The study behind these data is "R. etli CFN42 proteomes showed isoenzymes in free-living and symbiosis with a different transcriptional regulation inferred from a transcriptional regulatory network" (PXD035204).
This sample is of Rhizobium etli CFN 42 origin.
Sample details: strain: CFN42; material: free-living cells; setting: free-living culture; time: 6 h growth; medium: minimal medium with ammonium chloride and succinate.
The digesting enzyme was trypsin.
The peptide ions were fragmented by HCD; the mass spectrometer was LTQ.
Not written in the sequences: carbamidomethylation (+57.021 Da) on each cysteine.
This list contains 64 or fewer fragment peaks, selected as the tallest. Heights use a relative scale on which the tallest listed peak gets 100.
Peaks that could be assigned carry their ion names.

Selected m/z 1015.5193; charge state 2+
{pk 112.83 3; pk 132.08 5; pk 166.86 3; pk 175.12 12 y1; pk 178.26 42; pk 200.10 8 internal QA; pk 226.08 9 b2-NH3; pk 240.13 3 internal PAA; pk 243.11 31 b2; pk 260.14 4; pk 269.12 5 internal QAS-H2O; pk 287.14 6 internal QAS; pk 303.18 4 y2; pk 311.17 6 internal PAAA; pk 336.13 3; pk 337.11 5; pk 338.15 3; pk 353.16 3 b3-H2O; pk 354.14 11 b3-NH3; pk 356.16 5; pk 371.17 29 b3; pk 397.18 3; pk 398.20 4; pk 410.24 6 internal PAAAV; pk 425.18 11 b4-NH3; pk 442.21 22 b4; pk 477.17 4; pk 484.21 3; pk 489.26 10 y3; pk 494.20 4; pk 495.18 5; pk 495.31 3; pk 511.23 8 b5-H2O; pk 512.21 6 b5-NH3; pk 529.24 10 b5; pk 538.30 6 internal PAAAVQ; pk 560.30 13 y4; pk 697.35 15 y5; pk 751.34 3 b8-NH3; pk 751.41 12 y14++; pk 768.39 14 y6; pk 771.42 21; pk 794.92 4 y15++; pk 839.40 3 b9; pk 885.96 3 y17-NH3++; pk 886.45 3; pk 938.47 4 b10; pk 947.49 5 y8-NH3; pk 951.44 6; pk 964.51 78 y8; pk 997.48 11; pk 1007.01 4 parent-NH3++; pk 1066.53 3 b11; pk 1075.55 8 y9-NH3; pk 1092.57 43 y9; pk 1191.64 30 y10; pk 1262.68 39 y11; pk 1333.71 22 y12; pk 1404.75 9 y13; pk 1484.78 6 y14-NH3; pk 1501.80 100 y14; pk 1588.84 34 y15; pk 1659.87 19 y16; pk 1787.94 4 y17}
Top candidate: NQQASPAAAVQPVAHAWQR
Probability: 99%
Modified residues: none
Chemical formula: C88H136N30O26
Share of listed intensity explained: 83%
Backbone bonds with an ion: 16 of 18
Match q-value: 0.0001
Protein match: Plasmid partitioning protein RepBb (repBb, Q2K287)
Observed mass: 2029.024 Da